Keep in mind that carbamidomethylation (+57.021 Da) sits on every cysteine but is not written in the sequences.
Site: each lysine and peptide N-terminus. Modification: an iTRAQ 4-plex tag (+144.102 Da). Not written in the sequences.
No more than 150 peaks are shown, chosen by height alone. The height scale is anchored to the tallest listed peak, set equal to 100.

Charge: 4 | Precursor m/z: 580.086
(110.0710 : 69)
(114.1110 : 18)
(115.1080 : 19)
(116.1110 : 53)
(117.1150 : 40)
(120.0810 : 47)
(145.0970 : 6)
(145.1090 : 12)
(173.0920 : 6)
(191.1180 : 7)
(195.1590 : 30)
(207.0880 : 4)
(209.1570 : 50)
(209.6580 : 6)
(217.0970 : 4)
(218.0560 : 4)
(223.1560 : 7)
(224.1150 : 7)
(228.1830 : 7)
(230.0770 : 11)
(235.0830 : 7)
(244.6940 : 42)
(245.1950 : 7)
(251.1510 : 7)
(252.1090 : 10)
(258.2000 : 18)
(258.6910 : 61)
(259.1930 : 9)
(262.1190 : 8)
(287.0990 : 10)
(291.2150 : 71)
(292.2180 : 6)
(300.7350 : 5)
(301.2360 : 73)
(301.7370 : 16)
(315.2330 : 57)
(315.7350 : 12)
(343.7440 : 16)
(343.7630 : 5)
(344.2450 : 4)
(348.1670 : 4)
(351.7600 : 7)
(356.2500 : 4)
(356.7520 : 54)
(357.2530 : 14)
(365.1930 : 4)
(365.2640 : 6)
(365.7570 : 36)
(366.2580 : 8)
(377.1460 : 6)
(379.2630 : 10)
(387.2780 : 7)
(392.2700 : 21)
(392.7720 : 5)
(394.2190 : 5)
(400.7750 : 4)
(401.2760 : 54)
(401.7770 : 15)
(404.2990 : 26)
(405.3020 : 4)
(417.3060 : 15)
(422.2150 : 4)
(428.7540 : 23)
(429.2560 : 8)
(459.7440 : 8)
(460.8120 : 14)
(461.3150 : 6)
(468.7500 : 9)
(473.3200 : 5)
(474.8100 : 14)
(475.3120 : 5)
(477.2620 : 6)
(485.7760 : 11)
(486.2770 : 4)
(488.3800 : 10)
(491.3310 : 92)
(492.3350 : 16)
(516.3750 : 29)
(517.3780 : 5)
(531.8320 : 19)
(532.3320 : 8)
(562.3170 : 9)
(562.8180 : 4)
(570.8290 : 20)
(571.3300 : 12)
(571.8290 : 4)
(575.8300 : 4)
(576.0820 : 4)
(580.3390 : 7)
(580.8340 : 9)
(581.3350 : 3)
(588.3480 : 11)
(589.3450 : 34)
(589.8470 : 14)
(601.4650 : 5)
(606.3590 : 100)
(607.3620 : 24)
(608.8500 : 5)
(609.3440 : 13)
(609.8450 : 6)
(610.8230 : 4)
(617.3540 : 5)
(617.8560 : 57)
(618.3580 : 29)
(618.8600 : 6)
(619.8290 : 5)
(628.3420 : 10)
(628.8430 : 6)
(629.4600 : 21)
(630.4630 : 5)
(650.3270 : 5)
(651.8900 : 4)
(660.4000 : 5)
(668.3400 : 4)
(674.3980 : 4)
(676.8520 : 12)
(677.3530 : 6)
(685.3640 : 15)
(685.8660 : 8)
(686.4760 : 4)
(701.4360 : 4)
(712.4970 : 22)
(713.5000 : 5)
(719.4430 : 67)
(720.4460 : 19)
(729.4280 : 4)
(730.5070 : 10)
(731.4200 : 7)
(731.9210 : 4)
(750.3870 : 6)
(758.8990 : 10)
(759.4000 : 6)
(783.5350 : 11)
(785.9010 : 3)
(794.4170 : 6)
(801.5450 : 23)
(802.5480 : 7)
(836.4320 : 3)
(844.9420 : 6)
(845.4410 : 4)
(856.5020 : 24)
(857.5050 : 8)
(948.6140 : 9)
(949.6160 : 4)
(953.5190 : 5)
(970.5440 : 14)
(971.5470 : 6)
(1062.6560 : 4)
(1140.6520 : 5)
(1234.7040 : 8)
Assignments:
m/z 291.2150: y1+ +K
m/z 404.2990: y2+ +L
m/z 491.3310: y3+ +S
m/z 606.3590: y4+ +D
m/z 719.4430: y5+ +L
m/z 856.5020: y6+ +H
m/z 428.7540: y6++
m/z 970.5440: y7+ +N
m/z 485.7760: y7++
m/z 1140.6520: y9+ +GL
m/z 570.8290: y9++
m/z 628.3420: y10++ +D
m/z 685.3640: y11++ +N
m/z 758.8990: y12++ +F
m/z 794.4170: y13++ +A
m/z 844.9420: y14++ +T
m/z 417.3060: b1+ +K
m/z 209.1570: b1++
m/z 516.3750: b2+ +V
m/z 258.6910: b2++
m/z 629.4600: b3+ +I
m/z 315.2330: b3++
m/z 730.5070: b4+ +T
m/z 365.7570: b4++
m/z 801.5450: b5+ +A
m/z 401.2760: b5++
m/z 948.6140: b6+ +F
m/z 474.8100: b6++
m/z 1062.6560: b7+ +N
m/z 531.8320: b7++
m/z 589.3450: b8++ +D
m/z 1234.7040: b9+ +G
m/z 617.8560: b9++
m/z 674.3980: b10++ +L
m/z 731.4200: b11++ +N
m/z 473.3200: y3-H2O+
m/z 588.3480: y4-H2O+
m/z 701.4360: y5-H2O+
m/z 953.5190: y7-NH3+
m/z 477.2620: y7-NH3++
m/z 562.3170: y9-NH3++
m/z 619.8290: y10-NH3++
m/z 676.8520: y11-NH3++
m/z 750.3870: y12-NH3++
m/z 785.9010: y13-NH3++
m/z 836.4320: y14-NH3++
m/z 712.4970: b4-H2O+
m/z 356.7520: b4-H2O++
m/z 783.5350: b5-H2O+
m/z 392.2700: b5-H2O++
m/z 608.8500: b9-H2O++
m/z 609.3440: b9-NH3++
m/z 488.3800: a2+
m/z 601.4650: a3+
m/z 575.8300: p-NH3++++
m/z 145.0970: internal TA-CO
m/z 173.0920: internal TA
m/z 223.1560: internal HL-CO
m/z 224.1150: internal NH-CO
m/z 230.0770: internal ND
m/z 251.1510: internal HL
m/z 252.1090: internal NH
m/z 262.1190: internal FN
m/z 287.0990: internal NDG
m/z 365.1930: internal LNH
m/z 377.1460: internal FND
m/z 422.2150: internal GLNH
m/z 110.0710: immonium H
m/z 120.0810: immonium F
m/z 145.1090: intact tag
m/z 114.1110: tag reporter
m/z 115.1080: tag reporter
m/z 116.1110: tag reporter
m/z 117.1150: tag reporter
m/z 209.6580: b1++ 13C
m/z 259.1930: b2++ 13C
m/z 292.2180: y1+ 13C
m/z 315.7350: b3++ 13C
m/z 357.2530: b4-H2O++ 13C
m/z 366.2580: b4++ 13C
m/z 392.7720: b5-H2O++ 13C
m/z 401.7770: b5++ 13C
m/z 405.3020: y2+ 13C
m/z 429.2560: y6++ 13C
m/z 475.3120: b6++ 13C
m/z 486.2770: y7++ 13C
m/z 492.3350: y3+ 13C
m/z 517.3780: b2+ 13C
m/z 532.3320: b7++ 13C
m/z 562.8180: y9-NH3++ 13C
m/z 571.3300: y9++ 13C
m/z 571.8290: y9++ 13C2
m/z 576.0820: p-NH3++++ 13C
m/z 589.8470: b8++ 13C
m/z 607.3620: y4+ 13C
m/z 609.8450: b9-NH3++ 13C
m/z 618.3580: b9++ 13C
m/z 618.8600: b9++ 13C2
m/z 628.8430: y10++ 13C
m/z 630.4630: b3+ 13C
m/z 677.3530: y11-NH3++ 13C
m/z 685.8660: y11++ 13C
m/z 713.5000: b4-H2O+ 13C
m/z 720.4460: y5+ 13C
m/z 731.9210: b11++ 13C
m/z 759.4000: y12++ 13C
m/z 802.5480: b5+ 13C
m/z 845.4410: y14++ 13C
m/z 857.5050: y6+ 13C
m/z 949.6160: b6+ 13C
m/z 971.5470: y7+ 13C
Best candidate: KVITAFNDGLNHLDSLK
Assignment confidence: 0.99
Chemical formula: C96[13C]9H173N26[15N]3O29 | Monoisotopic mass: 2316.3167 Da | Share of listed intensity explained: 83% | Cleavages seen: 16 of 16 | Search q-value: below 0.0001 | Residues whose order the peaks leave open: none

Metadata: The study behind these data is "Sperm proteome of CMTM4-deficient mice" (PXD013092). The analysed material came from Mus musculus. Recorded for this sample: material: sperm; itraq mix: Cmtm4 knockout and wild type. Digestion protease: trypsin. Source instrument: Q Exactive.